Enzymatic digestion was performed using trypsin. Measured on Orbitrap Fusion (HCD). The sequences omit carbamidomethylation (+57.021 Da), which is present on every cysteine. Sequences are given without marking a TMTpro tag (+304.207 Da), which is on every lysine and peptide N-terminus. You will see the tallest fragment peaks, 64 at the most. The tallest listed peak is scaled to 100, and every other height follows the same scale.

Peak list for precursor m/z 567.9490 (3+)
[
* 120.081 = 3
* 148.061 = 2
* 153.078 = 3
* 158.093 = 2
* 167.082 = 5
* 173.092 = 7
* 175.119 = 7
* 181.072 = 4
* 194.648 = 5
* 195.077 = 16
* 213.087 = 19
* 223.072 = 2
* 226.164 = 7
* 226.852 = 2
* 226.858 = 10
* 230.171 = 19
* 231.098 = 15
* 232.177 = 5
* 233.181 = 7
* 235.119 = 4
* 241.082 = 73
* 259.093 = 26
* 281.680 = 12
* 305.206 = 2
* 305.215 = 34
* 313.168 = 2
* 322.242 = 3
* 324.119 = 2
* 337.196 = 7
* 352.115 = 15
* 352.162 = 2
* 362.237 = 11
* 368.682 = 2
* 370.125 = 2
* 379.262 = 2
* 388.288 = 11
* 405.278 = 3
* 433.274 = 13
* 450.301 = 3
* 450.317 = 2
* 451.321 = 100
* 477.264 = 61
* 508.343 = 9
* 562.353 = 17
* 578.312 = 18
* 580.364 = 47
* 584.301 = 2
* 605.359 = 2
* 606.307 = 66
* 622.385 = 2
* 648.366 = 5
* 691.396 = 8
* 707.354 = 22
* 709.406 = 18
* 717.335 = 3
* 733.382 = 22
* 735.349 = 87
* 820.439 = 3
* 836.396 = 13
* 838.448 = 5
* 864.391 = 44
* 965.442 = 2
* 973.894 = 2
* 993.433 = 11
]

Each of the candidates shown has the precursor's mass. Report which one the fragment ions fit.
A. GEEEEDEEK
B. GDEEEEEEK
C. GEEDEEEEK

Candidate B. How many b and y ions match? 6 for A, 11 for B and 9 for C.

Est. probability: 0.99
Interpreted peaks: 451.321 y1 | 226.164 y1²⁺ | 580.364 y2 | 709.406 y3 | 838.448 y4 | 362.237 b1 | 477.264 b2 | 606.307 b3 | 735.349 b4 | 864.391 b5 | 993.433 b6 | 562.353 y2-H2O | 281.680 y2-H2O²⁺ | 691.396 y3-H2O | 820.439 y4-H2O | 717.335 b4-H2O | 578.312 a3 | 707.354 a4 | 836.396 a5 | 965.442 a6 | 231.098 internal-EE-CO | 241.082 internal-EE-H2O | 259.093 internal-EE | 305.215 tag ion